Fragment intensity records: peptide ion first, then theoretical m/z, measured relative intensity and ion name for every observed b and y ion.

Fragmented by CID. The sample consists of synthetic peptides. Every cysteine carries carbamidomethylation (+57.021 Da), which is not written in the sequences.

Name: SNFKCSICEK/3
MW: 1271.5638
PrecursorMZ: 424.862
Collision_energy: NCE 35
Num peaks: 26
147.113 1 y1
202.082 18 b2
218.597 3 y3^2
239.126 1 b4^2
275.139 7 y4^2
276.155 3 y2
318.655 2 y5^2
319.142 4 b5^2
349.151 2 b3
362.658 5 b6^2
398.670 7 y6^2
419.200 18 b7^2
436.186 50 y3
462.717 16 y7^2
477.246 2 b4
499.215 1 b8^2
536.252 100 y8^2
549.270 12 y4
563.736 2 b9^2
593.273 13 y9^2
636.302 8 y5
637.276 3 b5
724.308 6 b6
796.333 2 y6
837.392 1 b7
997.423 1 b8

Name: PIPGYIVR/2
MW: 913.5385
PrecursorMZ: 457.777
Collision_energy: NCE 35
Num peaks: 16
175.119 1 y1
211.144 26 b2
274.187 1 y2
304.182 1 y5^2
308.197 1 b3
352.708 28 y6^2
365.218 1 b4
387.271 1 y3
409.250 1 y7^2
528.282 1 b5
550.335 1 y4
607.356 1 y5
641.366 1 b6
704.409 100 y6
740.434 1 b7
817.493 1 y7

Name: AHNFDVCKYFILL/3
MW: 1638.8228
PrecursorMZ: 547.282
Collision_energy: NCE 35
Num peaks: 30
209.103 1 b2
235.611 1 b4^2
245.186 4 y2
293.124 1 b5^2
323.146 1 b3
342.659 1 b6^2
358.270 1 y3
422.674 1 b7^2
470.215 1 b4
478.767 1 y7^2
486.721 1 b8^2
505.338 1 y4
528.302 1 y8^2
568.253 1 b9^2
585.242 1 b5
641.787 5 b10^2
659.349 1 y10^2
668.402 1 y5
684.310 2 b6
698.329 47 b11^2
716.371 1 y11^2
754.871 100 b12^2
784.900 1 y12^2
796.497 1 y6
844.341 1 b7
956.527 1 y7
972.436 1 b8
1055.596 1 y8
1135.499 1 b9
1282.567 1 b10

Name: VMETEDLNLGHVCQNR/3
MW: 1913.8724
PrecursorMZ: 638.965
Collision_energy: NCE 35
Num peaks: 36
209.114 1 y3^2
231.116 9 b2
289.129 1 y4^2
289.162 1 y2
338.663 1 y5^2
360.159 5 b3
407.193 1 y6^2
417.220 1 y3
435.704 5 y7^2
461.206 2 b4
492.246 8 y8^2
549.267 10 y9^2
577.251 2 y4
590.249 5 b5
605.809 14 y10^2
620.287 41 b11^2
663.323 15 y11^2
676.320 2 y5
705.276 2 b6
727.844 16 y12^2
749.837 1 b13^2
778.368 42 y13^2
813.378 1 y6
813.866 1 b14^2
818.360 2 b7
842.889 100 y14^2
870.400 2 y7
870.888 2 b15^2
908.409 17 y15^2
932.403 1 b8
983.484 1 y8
1045.487 1 b9
1097.527 13 y9
1102.509 1 b10
1210.611 1 y10
1325.638 1 y11

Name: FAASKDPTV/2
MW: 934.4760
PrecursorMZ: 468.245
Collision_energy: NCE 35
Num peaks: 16
219.113 28 b2
219.134 28 y2
280.158 1 y5^2
290.150 6 b3
316.187 2 y3
377.182 2 b4
409.706 100 b8^2
431.214 2 y4
505.277 1 b5
559.309 4 y5
620.304 2 b6
646.341 15 y6
717.357 58 b7
717.378 58 y7
788.415 3 y8
818.404 10 b8

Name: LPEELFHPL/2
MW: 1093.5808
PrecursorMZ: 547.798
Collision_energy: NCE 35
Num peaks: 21
211.144 2 b2
229.155 14 y2
257.145 1 y4^2
313.687 1 y5^2
340.187 2 b3
366.214 4 y3
378.208 1 y6^2
433.724 3 b7^2
442.729 1 y7^2
469.229 4 b4
482.250 4 b8^2
491.256 100 y8^2
513.282 8 y4
582.313 2 b5
626.366 5 y5
729.382 3 b6
755.409 6 y6
866.441 19 b7
884.451 11 y7
963.493 1 b8
981.504 3 y8

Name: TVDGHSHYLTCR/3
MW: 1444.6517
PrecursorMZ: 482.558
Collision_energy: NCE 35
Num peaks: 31
168.078 1 y2^2
175.119 1 y1
201.123 5 b2
218.602 1 y3^2
255.619 1 b5^2
275.144 1 y4^2
299.135 1 b6^2
316.150 1 b3
335.150 1 y2
356.676 2 y5^2
367.664 3 b7^2
373.172 1 b4
425.205 1 y6^2
436.197 4 y3
449.196 5 b8^2
468.721 2 y7^2
505.738 2 b9^2
510.231 1 b5
537.251 3 y8^2
549.281 3 y4
565.762 9 y9^2
597.263 1 b6
623.275 100 y10^2
636.277 1 b11^2
672.809 3 y11^2
712.345 2 y5
734.322 2 b7
849.404 1 y6
897.385 1 b8
936.436 1 y7
1111.517 1 b10

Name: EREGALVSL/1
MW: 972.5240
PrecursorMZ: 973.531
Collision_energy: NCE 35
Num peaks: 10
286.151 2 b2
415.194 4 b3
431.286 1 y4
472.215 1 b4
543.252 1 b5
559.345 1 y6
656.336 3 b6
755.405 12 b7
842.437 36 b8
844.489 100 y8

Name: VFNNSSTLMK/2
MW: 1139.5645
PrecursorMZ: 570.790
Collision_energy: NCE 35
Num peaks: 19
247.144 20 b2
278.153 5 y2
290.162 1 y5^2
361.187 5 b3
391.237 4 y3
447.721 5 y8^2
475.230 5 b4
492.285 5 y4
521.255 19 y9^2
562.262 66 b5
579.317 11 y5
649.294 1 b6
666.349 18 y6
750.342 1 b7
780.392 18 y7
863.426 2 b8
894.435 100 y8
994.466 6 b9
1041.503 7 y9

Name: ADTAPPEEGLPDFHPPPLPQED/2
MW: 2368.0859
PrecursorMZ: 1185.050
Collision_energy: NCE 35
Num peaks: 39
359.156 1 b4
456.209 1 b5
488.199 9 y4
553.262 1 b6
646.301 1 y11^2
682.304 3 b7
698.336 1 y6
739.333 1 b14^2
751.370 1 y13^2
795.388 4 y7
811.347 11 b8
836.386 5 b16^2
844.402 1 y15^2
868.368 3 b9
892.441 40 y8
908.923 1 y16^2
941.455 1 b18^2
957.449 2 y17^2
981.452 52 b10
1029.500 7 y9
1041.494 25 y19^2
1078.505 1 b11
1118.531 19 b21^2
1149.532 3 y21^2
1176.568 14 y10
1193.532 1 b12
1291.595 3 y11
1340.600 5 b13
1388.648 100 y12
1477.659 18 b14
1501.732 8 y13
1558.754 26 y14
1574.712 1 b15
1671.765 1 b16
1687.796 6 y15
1768.818 1 b17
1816.839 1 y16
1881.902 14 b18
1913.892 9 y17

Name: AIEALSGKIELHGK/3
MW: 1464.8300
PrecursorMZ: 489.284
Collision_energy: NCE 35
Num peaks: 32
147.113 1 y1
171.100 1 y3^2
185.128 6 b2
204.134 1 y2
292.164 1 y5^2
314.171 1 b3
341.193 1 y3
348.706 1 y6^2
385.208 1 b4
412.753 1 y7^2
441.264 3 y8^2
442.266 1 b9^2
454.277 1 y4
484.780 1 y9^2
498.292 1 b5
541.322 6 y10^2
563.329 1 b11^2
576.840 15 y11^2
583.320 1 y5
585.324 1 b6
631.859 1 b12^2
641.362 100 y12^2
642.346 14 b7
660.370 1 b13^2
696.404 1 y6
697.904 2 y13^2
770.441 1 b8
824.499 1 y7
881.520 1 y8
883.525 1 b9
968.552 1 y9
1012.567 1 b10

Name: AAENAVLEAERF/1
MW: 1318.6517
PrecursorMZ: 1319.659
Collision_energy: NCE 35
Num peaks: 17
386.167 1 b4
451.230 3 y3
457.204 3 b5
522.267 29 y4
556.273 4 b6
651.310 4 y5
669.357 3 b7
764.394 5 y6
798.399 5 b8
863.462 8 y7
869.436 5 b9
934.499 14 y8
998.479 4 b10
1048.542 100 y9
1154.580 49 b11
1177.585 9 y10
1248.622 4 y11

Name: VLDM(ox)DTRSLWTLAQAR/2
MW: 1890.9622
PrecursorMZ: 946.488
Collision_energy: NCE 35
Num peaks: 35
328.187 1 b3
374.215 1 y3
445.252 2 y4
475.222 1 b4
523.293 1 y9^2
524.261 1 b9^2
558.336 2 y5
590.249 1 b5
601.344 3 y10^2
617.300 1 b10^2
651.867 100 y11^2
659.383 5 y6
709.381 2 y12^2
724.366 1 b12^2
759.885 1 b13^2
782.899 39 y13^2
840.412 3 y14^2
845.463 6 y7
847.398 2 b7
859.433 1 b15^2
896.954 2 y15^2
934.430 2 b8
958.547 3 y8
1045.579 7 y9
1047.514 2 b9
1201.680 1 y10
1233.593 2 b10
1302.728 1 y11
1334.641 1 b11
1417.755 1 y12
1447.725 2 b12
1518.762 1 b13
1646.821 1 b14
1679.817 1 y14
1717.858 2 b15